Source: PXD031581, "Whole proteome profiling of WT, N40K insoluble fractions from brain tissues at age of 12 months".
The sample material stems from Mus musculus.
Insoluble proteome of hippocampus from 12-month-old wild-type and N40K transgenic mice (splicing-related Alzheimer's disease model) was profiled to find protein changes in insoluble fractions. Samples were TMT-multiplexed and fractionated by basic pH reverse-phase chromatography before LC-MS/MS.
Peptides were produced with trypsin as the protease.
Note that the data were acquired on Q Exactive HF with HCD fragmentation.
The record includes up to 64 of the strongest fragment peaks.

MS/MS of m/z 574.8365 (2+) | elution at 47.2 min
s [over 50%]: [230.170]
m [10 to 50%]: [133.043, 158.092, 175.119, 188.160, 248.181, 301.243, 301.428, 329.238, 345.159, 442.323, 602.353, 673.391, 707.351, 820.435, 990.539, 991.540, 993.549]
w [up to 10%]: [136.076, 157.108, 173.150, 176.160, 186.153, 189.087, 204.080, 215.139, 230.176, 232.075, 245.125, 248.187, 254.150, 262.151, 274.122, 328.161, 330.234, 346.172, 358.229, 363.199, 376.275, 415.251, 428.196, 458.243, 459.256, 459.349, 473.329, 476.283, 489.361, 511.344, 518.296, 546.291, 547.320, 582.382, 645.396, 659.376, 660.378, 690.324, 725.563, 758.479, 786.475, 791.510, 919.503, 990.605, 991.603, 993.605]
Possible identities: {"[TMT6plex]-VIC[Carbamidomethyl]ALTSR": "high, 99%"}
Mods: a TMT 6/10/11-plex tag on the N-terminus and carbamidomethylation on C3 | Elemental formula: C46[13C]4H90N13[15N]O14S | Error: -0.1 ppm | Backbone bonds with an ion: 7 of 7 | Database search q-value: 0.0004 | From protein: Ral GTPase-activating protein subunit beta (Ralgapb, Q8BQZ4) | Species: Mus musculus | Neutral mass: 1147.658 Da | Order not fixed by the main ion series: none
Fragment matches:
C(cam) immonium: 133.043
y1-H2O: 157.108
y1-NH3: 158.092
y1: 175.119
intact tag: 230.170
y2-NH3: 245.125
y2: 262.151
a1: 301.243
b1: 329.238
int. IC[Carbamidomethyl]A: 345.159
y3-NH3: 346.172
y3: 363.199
b2: 442.323
int. IC[Carbamidomethyl]AL: 458.243
y4-NH3: 459.256
y4: 476.283
y5: 547.320
b3: 602.353
a4: 645.396
b4: 673.391
y6-NH3: 690.324
y6: 707.351
a5: 758.479
b5: 786.475
y7: 820.435